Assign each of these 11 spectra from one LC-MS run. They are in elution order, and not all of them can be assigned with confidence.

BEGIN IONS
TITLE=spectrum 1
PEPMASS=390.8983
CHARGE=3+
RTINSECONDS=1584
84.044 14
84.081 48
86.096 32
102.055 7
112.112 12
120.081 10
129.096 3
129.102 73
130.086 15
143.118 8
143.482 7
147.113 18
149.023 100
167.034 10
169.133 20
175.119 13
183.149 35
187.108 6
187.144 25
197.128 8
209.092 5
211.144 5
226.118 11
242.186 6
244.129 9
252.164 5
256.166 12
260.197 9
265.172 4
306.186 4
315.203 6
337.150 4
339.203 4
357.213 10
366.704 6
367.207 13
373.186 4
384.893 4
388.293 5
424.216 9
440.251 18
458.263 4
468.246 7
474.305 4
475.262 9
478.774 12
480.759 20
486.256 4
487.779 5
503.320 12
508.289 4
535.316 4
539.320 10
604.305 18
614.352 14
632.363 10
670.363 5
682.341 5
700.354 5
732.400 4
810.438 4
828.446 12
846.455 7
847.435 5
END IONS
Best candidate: not identified
Precursor neutral mass: 1169.673 Da

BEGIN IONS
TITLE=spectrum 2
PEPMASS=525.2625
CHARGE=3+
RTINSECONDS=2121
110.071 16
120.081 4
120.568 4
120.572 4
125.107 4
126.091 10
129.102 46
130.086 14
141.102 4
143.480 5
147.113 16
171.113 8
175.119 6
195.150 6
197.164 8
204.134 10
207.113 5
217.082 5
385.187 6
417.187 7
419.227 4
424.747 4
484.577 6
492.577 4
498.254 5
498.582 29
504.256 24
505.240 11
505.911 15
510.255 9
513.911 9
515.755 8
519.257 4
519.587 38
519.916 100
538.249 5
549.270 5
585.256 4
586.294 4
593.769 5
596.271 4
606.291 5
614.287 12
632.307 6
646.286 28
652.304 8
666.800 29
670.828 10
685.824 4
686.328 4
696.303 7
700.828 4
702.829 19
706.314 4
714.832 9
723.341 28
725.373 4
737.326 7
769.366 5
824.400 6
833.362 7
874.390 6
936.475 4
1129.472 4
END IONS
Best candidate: KLSELEHMC(+57.02)LE(+57.02)K, probability 50%; else KLSELEHM(+57.02)C(+57.02)LEK, probability 20%
Precursor neutral mass: 1572.766 Da
Ion assignments, assuming the first: 147.113 = y_1; 606.291 = y_4; 737.326 = y_5; 874.390 = y_6; 666.800 = y_10++; 723.341 = y_11++; 419.227 = b_7++; 129.102 = y_1-H2O; 130.086 = y_1-NH3; 714.832 = y_11-NH3++; 519.257 = precursor-H2O+++; 519.587 = precursor-NH3+++; 110.071 = H immonium

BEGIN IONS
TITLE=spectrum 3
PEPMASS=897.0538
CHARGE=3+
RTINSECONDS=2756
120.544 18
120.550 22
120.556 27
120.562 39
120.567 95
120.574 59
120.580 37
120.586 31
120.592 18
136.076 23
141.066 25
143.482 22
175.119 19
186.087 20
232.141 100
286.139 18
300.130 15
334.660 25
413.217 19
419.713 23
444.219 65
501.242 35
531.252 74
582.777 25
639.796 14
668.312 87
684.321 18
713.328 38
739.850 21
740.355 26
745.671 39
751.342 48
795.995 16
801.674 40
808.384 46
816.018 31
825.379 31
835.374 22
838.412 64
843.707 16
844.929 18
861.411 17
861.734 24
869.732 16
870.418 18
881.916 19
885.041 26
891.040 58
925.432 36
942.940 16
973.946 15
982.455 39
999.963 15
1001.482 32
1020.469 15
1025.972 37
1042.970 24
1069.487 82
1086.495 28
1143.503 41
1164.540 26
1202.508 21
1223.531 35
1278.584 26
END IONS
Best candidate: GSVC(+57.02)NSSNSFHSFNYYGIHSPDGR, probability 75%
Precursor neutral mass: 2688.140 Da
Ion assignments: 175.119 = y_1; 232.141 = y_2; 444.219 = y_4; 531.252 = y_5; 668.312 = y_6; 334.660 = y_6++; 838.412 = y_8; 419.713 = y_8++; 1001.482 = y_9; 501.242 = y_9++; 1164.540 = y_10; 582.777 = y_10++; 1278.584 = y_11; 639.796 = y_11++; 713.328 = y_12++; 825.379 = y_14++; 1042.970 = y_18++; 1086.495 = y_19++; 1143.503 = y_20++; 1223.531 = y_21++; 816.018 = y_21+++; 891.040 = precursor-H2O+++; 136.076 = Y immonium

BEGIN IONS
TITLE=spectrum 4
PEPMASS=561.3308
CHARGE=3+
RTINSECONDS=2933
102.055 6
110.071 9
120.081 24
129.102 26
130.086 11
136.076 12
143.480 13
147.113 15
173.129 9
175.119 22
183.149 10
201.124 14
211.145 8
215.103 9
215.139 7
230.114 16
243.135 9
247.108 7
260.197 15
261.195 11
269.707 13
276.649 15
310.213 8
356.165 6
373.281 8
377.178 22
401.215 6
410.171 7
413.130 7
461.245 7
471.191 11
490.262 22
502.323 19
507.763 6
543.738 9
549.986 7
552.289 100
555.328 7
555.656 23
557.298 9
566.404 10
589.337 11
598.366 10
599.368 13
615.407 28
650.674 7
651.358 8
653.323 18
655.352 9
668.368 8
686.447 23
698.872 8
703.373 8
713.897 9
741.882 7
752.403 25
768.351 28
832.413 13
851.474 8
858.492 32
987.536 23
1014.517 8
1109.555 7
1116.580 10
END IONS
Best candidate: KKPLVEED(+57.02)ALEILK, probability 65%; else KKPLVEE(+57.02)DALEILK, probability 5%
Precursor neutral mass: 1680.971 Da
Ion assignments, assuming the first: 147.113 = y_1; 260.197 = y_2; 373.281 = y_3; 502.323 = y_4; 615.407 = y_5; 686.447 = y_6; 858.492 = y_7; 987.536 = y_8; 1116.580 = y_9; 129.102 = b_2++; 566.404 = b_5; 655.352 = b_11++; 130.086 = y_1-NH3; 490.262 = b_8-NH3++; 555.328 = precursor-H2O+++; 555.656 = precursor-NH3+++; 310.213 = internal-PLV; 102.055 = E immonium

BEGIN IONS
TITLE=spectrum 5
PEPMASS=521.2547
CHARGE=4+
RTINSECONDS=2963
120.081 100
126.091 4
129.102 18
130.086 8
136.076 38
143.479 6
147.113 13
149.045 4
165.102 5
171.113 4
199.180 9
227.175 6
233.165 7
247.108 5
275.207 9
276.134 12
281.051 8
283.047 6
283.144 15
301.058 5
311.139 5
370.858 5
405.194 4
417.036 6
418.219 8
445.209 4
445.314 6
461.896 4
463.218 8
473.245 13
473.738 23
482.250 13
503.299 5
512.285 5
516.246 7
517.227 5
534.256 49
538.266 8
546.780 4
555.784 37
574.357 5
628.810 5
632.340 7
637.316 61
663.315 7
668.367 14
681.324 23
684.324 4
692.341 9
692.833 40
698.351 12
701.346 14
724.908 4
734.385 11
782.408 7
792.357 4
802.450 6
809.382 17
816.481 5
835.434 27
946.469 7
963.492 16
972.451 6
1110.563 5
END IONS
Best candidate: (+42.01)-KYEAFQYFQTC(+57.02)EAVKK, probability 90%
Monoisotopic mass: 2080.9928 Da
From protein: Mitotic chromosome and X-chromosome-associated protein mix-1 (mix-1, Q09591)
Precursor neutral mass: 2080.990 Da
Ion assignments: 147.113 = y_1; 275.207 = y_2; 445.314 = y_4; 574.357 = y_5; 734.385 = y_6; 835.434 = y_7; 418.219 = y_7++; 963.492 = y_8; 482.250 = y_8++; 1110.563 = y_9; 555.784 = y_9++; 370.858 = y_9+++; 637.316 = y_10++; 701.346 = y_11++; 171.113 = b_1; 463.218 = b_3; 534.256 = b_4; 681.324 = b_5; 809.382 = b_6; 405.194 = b_6++; 972.451 = b_7; 129.102 = y_1-H2O; 130.086 = y_1-NH3; 946.469 = y_8-NH3; 473.245 = y_8-H2O++; 473.738 = y_8-NH3++; 546.780 = y_9-H2O++; 692.341 = y_11-H2O++; 692.833 = y_11-NH3++; 445.209 = b_3-H2O; 516.246 = b_4-H2O; 517.227 = b_4-NH3; 663.315 = b_5-H2O; 792.357 = b_6-NH3; 276.134 = internal-FQ; 283.144 = internal-YF-CO; 311.139 = internal-YF; 120.081 = F immonium; 136.076 = Y immonium

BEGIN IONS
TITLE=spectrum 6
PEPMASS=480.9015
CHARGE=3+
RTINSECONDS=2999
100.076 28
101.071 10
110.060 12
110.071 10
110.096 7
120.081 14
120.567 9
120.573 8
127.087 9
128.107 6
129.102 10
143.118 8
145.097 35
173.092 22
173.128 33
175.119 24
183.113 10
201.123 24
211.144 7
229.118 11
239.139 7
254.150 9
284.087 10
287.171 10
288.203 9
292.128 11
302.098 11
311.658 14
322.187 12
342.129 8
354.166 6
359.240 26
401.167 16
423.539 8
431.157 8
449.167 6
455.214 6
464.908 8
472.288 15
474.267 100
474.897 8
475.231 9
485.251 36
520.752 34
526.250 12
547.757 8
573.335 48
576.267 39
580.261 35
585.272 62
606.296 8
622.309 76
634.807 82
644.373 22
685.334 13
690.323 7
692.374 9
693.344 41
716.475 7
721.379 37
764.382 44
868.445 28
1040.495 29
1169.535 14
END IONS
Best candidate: ATVED(+57.02)FVHYFR, probability 75%
Precursor neutral mass: 1439.683 Da
Ion assignments: 175.119 = y_1; 322.187 = y_2; 485.251 = y_3; 622.309 = y_4; 311.658 = y_4++; 721.379 = y_5; 868.445 = y_6; 1040.495 = y_7; 520.752 = y_7++; 1169.535 = y_8; 585.272 = y_8++; 634.807 = y_9++; 423.539 = y_9+++; 685.334 = y_10++; 173.092 = b_2; 576.267 = y_8-H2O++; 254.150 = b_3-H2O; 145.097 = a_2; 474.897 = precursor-H2O+++; 475.231 = precursor-NH3+++; 173.128 = internal-TV-CO; 183.113 = internal-TV-H2O; 201.123 = internal-TV; 229.118 = internal-VE; 284.087 = internal-ED(+57.02)-H2O; 302.098 = internal-ED(+57.02); 401.167 = internal-VED(+57.02); 431.157 = internal-ED(+57.02)F-H2O; 449.167 = internal-ED(+57.02)F; 110.071 = H immonium; 120.081 = F immonium

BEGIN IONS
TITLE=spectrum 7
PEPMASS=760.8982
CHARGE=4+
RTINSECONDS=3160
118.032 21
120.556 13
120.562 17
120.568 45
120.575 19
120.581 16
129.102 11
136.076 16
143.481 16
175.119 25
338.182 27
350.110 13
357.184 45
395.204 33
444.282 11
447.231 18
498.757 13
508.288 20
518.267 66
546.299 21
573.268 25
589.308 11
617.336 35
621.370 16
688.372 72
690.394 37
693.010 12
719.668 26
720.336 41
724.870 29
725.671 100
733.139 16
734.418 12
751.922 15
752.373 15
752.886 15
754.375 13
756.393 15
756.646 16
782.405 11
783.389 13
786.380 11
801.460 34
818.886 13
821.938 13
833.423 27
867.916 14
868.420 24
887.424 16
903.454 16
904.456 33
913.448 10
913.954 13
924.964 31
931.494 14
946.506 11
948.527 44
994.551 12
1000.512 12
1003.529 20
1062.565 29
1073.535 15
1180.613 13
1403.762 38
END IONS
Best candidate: unassigned
Precursor neutral mass: 3039.564 Da

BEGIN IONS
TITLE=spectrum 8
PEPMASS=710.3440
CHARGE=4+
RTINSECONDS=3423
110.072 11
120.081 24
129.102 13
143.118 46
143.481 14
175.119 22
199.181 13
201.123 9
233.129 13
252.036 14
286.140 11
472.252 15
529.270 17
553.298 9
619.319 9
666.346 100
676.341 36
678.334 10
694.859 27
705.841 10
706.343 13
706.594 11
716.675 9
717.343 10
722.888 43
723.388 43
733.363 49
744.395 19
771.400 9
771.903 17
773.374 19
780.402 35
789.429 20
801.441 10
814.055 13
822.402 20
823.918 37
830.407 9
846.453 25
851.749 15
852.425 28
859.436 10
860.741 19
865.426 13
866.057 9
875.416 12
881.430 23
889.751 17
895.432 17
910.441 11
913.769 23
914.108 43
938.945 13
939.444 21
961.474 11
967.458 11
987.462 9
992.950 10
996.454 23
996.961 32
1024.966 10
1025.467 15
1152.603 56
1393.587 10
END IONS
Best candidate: no confident match
Precursor neutral mass: 2837.347 Da

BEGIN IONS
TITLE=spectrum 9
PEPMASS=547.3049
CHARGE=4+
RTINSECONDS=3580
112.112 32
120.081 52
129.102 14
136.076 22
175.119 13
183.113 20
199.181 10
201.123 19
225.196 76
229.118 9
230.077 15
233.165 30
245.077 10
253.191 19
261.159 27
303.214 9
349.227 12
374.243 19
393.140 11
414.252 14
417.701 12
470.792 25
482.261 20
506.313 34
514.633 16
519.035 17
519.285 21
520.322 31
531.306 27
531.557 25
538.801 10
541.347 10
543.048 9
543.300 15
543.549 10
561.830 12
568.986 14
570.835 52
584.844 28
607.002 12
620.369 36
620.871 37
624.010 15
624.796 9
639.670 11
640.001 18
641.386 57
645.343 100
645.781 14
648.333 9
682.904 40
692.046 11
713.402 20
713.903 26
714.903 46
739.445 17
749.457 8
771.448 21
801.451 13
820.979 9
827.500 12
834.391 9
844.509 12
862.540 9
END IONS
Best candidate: (+26.02)-ILDNYLM(+15.99)LEVKDRPVIGR, probability 80%
Precursor neutral mass: 2185.190 Da
Ion assignments: 175.119 = y_1; 541.347 = y_5; 349.227 = y_6++; 470.792 = y_8++; 520.322 = y_9++; 584.844 = y_10++; 641.386 = y_11++; 714.903 = y_12++; 771.448 = y_13++; 514.633 = y_13+++; 568.986 = y_14+++; 607.002 = y_15+++; 645.343 = y_16+++; 253.191 = b_2; 482.261 = b_4; 682.904 = y_12-CH4SO++; 739.445 = y_13-CH4SO++; 112.112 = a_1; 225.196 = a_2; 531.306 = precursor-CH4SO++++; 543.048 = precursor-NH3++++; 201.123 = internal-LD-CO; 229.118 = internal-LD; 230.077 = internal-DN; 393.140 = internal-DNY; 136.076 = Y immonium; 531.557 = precursor-CH4SO++++ iso1; 543.300 = precursor-NH3++++ iso1; 543.549 = precursor-NH3++++ iso2

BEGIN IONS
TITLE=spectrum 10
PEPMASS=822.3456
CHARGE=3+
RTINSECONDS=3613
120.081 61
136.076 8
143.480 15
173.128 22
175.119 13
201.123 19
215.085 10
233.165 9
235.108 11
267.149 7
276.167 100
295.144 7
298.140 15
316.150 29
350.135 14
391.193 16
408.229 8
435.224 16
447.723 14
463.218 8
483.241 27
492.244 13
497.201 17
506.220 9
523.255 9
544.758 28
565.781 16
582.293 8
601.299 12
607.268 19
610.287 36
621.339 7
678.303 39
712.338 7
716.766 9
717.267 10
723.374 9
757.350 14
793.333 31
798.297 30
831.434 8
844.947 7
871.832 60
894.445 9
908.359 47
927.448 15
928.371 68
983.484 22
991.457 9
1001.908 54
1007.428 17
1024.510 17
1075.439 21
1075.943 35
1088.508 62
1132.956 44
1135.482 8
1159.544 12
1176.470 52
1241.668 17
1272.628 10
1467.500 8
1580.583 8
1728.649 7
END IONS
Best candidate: ISDFFLFYC(+57.02)DQVDDATDDTR with a sodium ion in place of a proton (+21.982 Da) (unlocalised), probability 90%
From protein: Condensin complex subunit 1 (dpy-28, Q9U2M1)
Precursor neutral mass: 2464.015 Da
Ion assignments: 175.119 = y_1; 276.167 = y_2; 391.193 = y_3; 506.220 = y_4; 607.268 = y_5; 678.303 = y_6; 793.333 = y_7; 908.359 = y_8; 1007.428 = y_9; 1135.482 = y_10; 716.766 = y_12++; 798.297 = y_13++; 871.832 = y_14++; 928.371 = y_15++; 1001.908 = y_16++; 1075.439 = y_17++; 1132.956 = y_18++; 1176.470 = y_19++; 201.123 = b_2; 316.150 = b_3; 463.218 = b_4; 610.287 = b_5; 723.374 = b_6; 298.140 = b_3-H2O; 173.128 = a_2; 435.224 = a_4; 582.293 = a_5; 267.149 = internal-FF-CO; 295.144 = internal-FF; 350.135 = internal-SDF; 408.229 = internal-FFL; 497.201 = internal-SDFF; 523.255 = internal-DFFL; 120.081 = F immonium; 136.076 = Y immonium; 717.267 = y_12++ iso1; 1075.943 = y_17++ iso1

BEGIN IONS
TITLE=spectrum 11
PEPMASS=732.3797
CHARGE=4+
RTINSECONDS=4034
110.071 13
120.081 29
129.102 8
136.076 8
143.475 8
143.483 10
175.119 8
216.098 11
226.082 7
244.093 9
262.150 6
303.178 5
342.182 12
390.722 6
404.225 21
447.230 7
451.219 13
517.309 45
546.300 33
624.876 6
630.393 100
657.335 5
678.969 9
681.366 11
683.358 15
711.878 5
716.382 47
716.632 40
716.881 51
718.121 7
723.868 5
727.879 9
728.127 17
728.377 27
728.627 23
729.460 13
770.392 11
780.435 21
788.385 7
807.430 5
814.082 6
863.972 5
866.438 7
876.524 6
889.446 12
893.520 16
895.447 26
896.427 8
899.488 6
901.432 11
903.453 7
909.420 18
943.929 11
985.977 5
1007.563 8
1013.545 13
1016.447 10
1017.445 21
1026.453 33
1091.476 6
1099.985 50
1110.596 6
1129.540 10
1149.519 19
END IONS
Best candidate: RPIEANVINKLW(+31.99)M(+15.99)IALDMSHGINSR, probability 90%
Monoisotopic mass: 2925.4953 Da
From protein: Condensin complex subunit 1 (dpy-28, Q9U2M1)
Precursor neutral mass: 2925.490 Da
Ion assignments: 175.119 = y_1; 262.150 = y_2; 546.300 = y_5; 683.358 = y_6; 342.182 = y_6++; 770.392 = y_7; 901.432 = y_8; 451.219 = y_8++; 1016.447 = y_9; 1129.540 = y_10; 657.335 = y_12++; 896.427 = y_15++; 681.366 = b_6; 780.435 = b_7; 390.722 = b_7++; 893.520 = b_8; 1007.563 = b_9; 624.876 = b_11++; 807.430 = b_13++; 863.972 = b_14++; 899.488 = b_15++; 1013.545 = b_17++; 716.382 = precursor-CH4SO++++; 727.879 = precursor-H2O++++; 728.127 = precursor-NH3++++; 110.071 = H immonium; 716.632 = precursor-CH4SO++++ iso1; 716.881 = precursor-CH4SO++++ iso2; 728.377 = precursor-NH3++++ iso1; 728.627 = precursor-NH3++++ iso2

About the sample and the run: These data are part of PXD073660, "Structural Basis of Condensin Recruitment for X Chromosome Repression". Source species: Caenorhabditis elegans. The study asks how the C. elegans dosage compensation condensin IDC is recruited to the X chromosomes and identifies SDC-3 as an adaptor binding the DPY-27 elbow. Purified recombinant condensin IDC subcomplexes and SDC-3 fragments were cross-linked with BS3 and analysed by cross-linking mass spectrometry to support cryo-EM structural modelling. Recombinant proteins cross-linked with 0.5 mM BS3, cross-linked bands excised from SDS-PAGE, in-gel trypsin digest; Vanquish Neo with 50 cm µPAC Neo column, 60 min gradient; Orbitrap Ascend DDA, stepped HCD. Recorded for this sample: treatment: BS3 cross-linking; dose: 0.5 mM BS3; extract: in-gel trypsin digest of cross-linked bands. Peptides were generated by digestion with trypsin. Instrument | Orbitrap Ascend.